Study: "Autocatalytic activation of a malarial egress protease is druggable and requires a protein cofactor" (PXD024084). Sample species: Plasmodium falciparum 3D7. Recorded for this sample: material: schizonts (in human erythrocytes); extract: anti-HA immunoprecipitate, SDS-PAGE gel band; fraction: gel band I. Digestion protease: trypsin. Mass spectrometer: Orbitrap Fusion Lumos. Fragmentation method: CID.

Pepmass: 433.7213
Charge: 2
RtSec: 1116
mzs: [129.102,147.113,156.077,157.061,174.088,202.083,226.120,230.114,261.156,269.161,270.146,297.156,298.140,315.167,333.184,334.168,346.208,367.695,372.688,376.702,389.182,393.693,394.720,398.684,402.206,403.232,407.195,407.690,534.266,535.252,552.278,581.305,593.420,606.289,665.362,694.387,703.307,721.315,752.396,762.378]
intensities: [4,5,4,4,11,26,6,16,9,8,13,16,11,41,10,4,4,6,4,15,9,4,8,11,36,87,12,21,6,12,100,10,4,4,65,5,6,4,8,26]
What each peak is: {"y1 +K": 147.113, "y2 +N": 261.156, "y4 +QY": 552.278, "y5 +I": 665.362, "y5^2+": 333.184, "y6 +S": 752.396, "y6^2+": 376.702, "b2 +NS": 202.083, "b3 +I": 315.167, "b5 +QY": 606.289, "y1-18": 129.102, "y3-17": 407.195, "y4-18": 534.266, "y4-17": 535.252, "y6-18^2+": 367.695, "b3-18": 297.156, "b3-17": 298.140, "b6-17": 703.307, "a2": 174.088}
Peptide candidates: {"NSIQYNK": "95%"}
Chemical formula: C37H59N11O13
Calculated monoisotopic mass: 865.4294 Da
Error: -1.5 ppm
Bond coverage: 5 of 6
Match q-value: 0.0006
From protein: Merozoite surface protein MSA180 (PF3D7_1014100, Q8IJQ4)
Location: 1136-1142
Organism: Plasmodium falciparum
Cleavage: one end was not made by the enzyme
Stretches of unproven order: Q4-Y5